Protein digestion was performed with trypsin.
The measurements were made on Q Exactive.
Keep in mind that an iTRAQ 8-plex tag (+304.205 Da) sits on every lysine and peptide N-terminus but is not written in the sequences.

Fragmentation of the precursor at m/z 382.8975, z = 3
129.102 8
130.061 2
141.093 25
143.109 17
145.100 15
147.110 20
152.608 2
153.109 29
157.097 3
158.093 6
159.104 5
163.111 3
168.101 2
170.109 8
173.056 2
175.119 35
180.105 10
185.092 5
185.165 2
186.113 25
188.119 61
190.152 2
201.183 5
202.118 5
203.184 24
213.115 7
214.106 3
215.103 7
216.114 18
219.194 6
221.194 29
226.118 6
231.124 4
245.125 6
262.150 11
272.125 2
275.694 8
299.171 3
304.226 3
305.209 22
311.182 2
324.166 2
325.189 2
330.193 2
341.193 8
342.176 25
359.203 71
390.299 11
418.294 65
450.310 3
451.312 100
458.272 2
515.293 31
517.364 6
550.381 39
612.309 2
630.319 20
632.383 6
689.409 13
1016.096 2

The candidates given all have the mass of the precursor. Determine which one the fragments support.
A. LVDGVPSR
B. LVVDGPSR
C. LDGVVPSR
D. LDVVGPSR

A, sequence LVDGVPSR.

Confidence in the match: confident
Labelled peaks: 158.093 y1-NH3; 175.119 y1; 180.105 y3++; 245.125 y2-NH3; 262.150 y2; 272.125 internal VDG; 305.209 intact tag; 341.193 y3-H2O; 342.176 y3-NH3; 359.203 y3; 390.299 a1; 418.294 b1; 458.272 y4; 515.293 y5; 517.364 b2; 612.309 y6-H2O; 630.319 y6; 632.383 b3; 689.409 b4